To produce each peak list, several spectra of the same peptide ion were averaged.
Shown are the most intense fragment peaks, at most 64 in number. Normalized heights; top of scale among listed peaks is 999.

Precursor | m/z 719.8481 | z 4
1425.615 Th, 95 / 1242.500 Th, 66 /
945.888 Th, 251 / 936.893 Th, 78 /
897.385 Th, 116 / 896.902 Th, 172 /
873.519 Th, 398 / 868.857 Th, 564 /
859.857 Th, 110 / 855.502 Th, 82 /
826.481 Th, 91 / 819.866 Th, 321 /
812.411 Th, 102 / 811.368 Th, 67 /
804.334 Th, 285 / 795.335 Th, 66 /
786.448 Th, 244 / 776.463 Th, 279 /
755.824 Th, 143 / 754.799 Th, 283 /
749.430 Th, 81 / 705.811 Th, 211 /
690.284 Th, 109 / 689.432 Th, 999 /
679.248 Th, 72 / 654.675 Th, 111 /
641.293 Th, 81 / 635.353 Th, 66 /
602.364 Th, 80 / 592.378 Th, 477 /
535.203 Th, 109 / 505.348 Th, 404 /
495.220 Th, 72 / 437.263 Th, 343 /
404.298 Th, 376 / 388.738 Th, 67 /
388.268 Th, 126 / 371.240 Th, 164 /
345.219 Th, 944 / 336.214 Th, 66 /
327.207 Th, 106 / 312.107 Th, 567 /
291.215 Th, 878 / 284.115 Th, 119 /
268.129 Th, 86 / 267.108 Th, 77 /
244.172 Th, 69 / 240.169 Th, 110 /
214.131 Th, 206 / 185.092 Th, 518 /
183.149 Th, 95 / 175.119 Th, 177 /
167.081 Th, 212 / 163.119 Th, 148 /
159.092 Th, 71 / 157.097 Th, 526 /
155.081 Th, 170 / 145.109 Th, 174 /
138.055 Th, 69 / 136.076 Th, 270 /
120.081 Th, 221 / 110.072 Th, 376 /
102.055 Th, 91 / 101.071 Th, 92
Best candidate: [+144.1021]-S[+79.9663]PGSGSQSSGWHEVEPGLPSPSTLK[+144.1021] [0.98]
PTMs: an iTRAQ 4-plex tag on the N-terminus, phosphorylation on S1 and an iTRAQ 4-plex tag on K25
Calculated mass: 2875.3633 Da
Share of listed intensity explained: 79%
Residues the ladder does not order: P2-W11, P16-G17
Peak identities: 101.071 [Imm-Q]; 102.055 [Imm-E]; 110.072 [Imm-H]; 145.109 [intact tag]; 155.081 [int. PG]; 157.097 [int. PS-28]; 159.092 [Imm-W]; 167.081 [int. PS-18]; 185.092 [int. PS]; 244.172 [y3-18(2+)]; 267.108 [int. HE]; 284.115 [a1]; 291.215 [y1]; 312.107 [b1]; 336.214 [y5-18(2+)]; 345.219 [y5(2+)]; 388.738 [y6(2+)]; 404.298 [y2]; 437.263 [y7(2+)]; 495.220 [int. HEVE]; 505.348 [y3]; 535.203 [b4-18]; 592.378 [y4]; 641.293 [b12-98(2+)]; 689.432 [y5]; 690.284 [b12(2+)]; 705.811 [b13-98(2+)]; 754.799 [b13(2+)]; 776.463 [y6]; 795.335 [b14-18(2+)]; 804.334 [b14(2+)]; 819.866 [b15-98(2+)]; 855.502 [y7-18]; 859.857 [b15-18(2+)]; 868.857 [b15(2+)]; 873.519 [y7]; 896.902 [b17-98(2+)]; 936.893 [b17-18(2+)]; 945.888 [b17(2+)]; 1242.500 [b11]

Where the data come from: The sample originates from Mus musculus. Ions fragmented via HCD.